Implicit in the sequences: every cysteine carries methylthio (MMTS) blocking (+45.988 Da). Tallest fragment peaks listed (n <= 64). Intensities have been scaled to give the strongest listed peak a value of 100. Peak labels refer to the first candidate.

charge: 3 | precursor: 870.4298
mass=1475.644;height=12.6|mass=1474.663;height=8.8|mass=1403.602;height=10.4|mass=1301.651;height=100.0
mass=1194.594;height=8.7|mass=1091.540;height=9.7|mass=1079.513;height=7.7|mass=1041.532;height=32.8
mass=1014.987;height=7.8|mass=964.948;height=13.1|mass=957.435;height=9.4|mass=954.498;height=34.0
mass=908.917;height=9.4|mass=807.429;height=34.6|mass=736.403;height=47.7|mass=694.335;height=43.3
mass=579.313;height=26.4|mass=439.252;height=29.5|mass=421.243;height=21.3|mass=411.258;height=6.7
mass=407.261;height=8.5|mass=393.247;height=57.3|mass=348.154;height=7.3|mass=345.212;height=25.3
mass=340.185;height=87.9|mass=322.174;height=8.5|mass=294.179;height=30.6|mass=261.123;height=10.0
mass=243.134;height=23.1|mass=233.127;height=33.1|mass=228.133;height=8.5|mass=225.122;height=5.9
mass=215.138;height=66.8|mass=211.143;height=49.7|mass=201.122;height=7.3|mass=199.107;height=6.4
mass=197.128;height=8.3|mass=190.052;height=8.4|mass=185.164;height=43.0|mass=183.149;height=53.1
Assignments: y3 407.26, y5 579.31, y6 694.34, y7 807.43, y8 954.50, y9 1091.54, y11 1403.60, y12 1474.66, y16^2 964.95, b2 243.13, b3 340.19, b2-H2O 225.12, b3-H2O 322.17, a2 215.14, PLEV internal 439.25
Peptide: EIPLEVLNNLACYHFIN[Deamidated]GDFIK
Match probability: 98%
Other candidates: nothing close
Elemental formula: C120H181N27O34S2
Precursor error: -1.1 ppm
Explained intensity: 40%
Cleavages seen: 11 of 21
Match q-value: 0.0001
Protein: RNA polymerase-associated protein CTR9 (CTR9, P89105)
Protein's organism: Saccharomyces cerevisiae
Precursor neutral mass: 2608.268 Da
Stretches of unproven order: E1-I2, L4-V6, L7-L10, C12-Y13, G18-D19, F20-K22

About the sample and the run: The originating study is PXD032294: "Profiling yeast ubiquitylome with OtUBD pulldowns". Material from Saccharomyces cerevisiae was analysed. Sample conditions: material: whole cell lysate, affinity pulldown eluate; medium: YPD; time: mid-exponential phase. Digestion was done with trypsin. Instrument | Q Exactive.